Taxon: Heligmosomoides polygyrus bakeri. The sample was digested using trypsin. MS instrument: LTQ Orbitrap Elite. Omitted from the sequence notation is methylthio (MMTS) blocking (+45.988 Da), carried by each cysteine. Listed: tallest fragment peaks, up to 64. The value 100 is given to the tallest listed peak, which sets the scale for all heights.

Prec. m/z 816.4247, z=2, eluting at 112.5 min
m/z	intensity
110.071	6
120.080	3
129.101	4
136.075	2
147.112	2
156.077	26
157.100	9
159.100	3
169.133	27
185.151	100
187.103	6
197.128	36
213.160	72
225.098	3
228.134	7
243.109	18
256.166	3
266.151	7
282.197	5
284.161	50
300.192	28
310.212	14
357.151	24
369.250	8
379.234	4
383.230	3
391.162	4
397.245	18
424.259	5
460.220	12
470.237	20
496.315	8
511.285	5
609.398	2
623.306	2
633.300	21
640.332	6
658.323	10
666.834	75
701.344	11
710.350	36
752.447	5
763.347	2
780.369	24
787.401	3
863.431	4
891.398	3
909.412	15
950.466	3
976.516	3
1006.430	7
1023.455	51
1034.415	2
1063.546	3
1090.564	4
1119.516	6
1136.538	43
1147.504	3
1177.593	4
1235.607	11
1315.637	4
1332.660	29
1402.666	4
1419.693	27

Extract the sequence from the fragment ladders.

The 2+ precursor at m/z 816.4247 corresponds to a neutral mass of 1630.835 Da.

Starting from water plus a proton (19.018), the y series reads from the C-terminus:
y1 156.077: +137.059 = H
y2 243.109: +87.032 = S
y3 357.151: +114.042 = N
y4 470.237: +113.086 = L/I
y5 633.300: +163.063 = Y
y6 780.369: +147.069 = F
y7 909.412: +129.043 = E
y8 1023.455: +114.043 = N
y9 1136.538: +113.083 = L/I
y10 1235.607: +99.069 = V
y11 1332.660: +97.053 = P
y12 1419.693: +87.033 = S
The last y ion falls 212.15 short of MH+, which corresponds to a gap (could be L/I + V, in either order)

For the b series, read from the N-terminus and start from a proton (1.007):
b2 213.160: +212.153 = a gap (could be L/I + V, in either order)
b3 300.192: +87.032 = S
b4 397.245: +97.053 = P
b5 496.315: +99.070 = V
b6 609.398: +113.083 = L/I

Sequence with mass gaps: [gap 212.153]SPVLNEFYLNSH. Read L as L or I.

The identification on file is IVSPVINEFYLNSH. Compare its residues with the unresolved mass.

212.153 = IV (calculated 212.152)
Its calculated mass is 1630.836 Da, and the precursor gives 1630.835.

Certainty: very high, 99%
Annotated peaks: y1 = 156.077; y2 = 243.109; y3 = 357.151; y4 = 470.237; y5 = 633.300; y6 = 780.369; y7 = 909.412; y8 = 1023.455; y9 = 1136.538; y10 = 1235.607; y11 = 1332.660; y11 2+ = 666.834; y12 = 1419.693; y12 2+ = 710.350; b2 = 213.160; b3 = 300.192; b4 = 397.245; b5 = 496.315; b6 = 609.398; y2-H2O = 225.098; y6-NH3 = 763.347; y7-H2O = 891.398; y8-NH3 = 1006.430; y9-NH3 = 1119.516; y11-NH3 = 1315.637; y11-NH3 2+ = 658.323; y12-NH3 = 1402.666; y12-H2O 2+ = 701.344; b4-H2O = 379.234; a4 = 369.250; internal PV-CO = 169.133; internal PV = 197.128; internal IN = 228.134; internal VSP-H2O = 266.151; internal VSP = 284.161; internal PVI = 310.212; internal VSPV = 383.230; internal NEF = 391.162; internal PVIN = 424.259; H immonium = 110.071; F immonium = 120.080; Y immonium = 136.075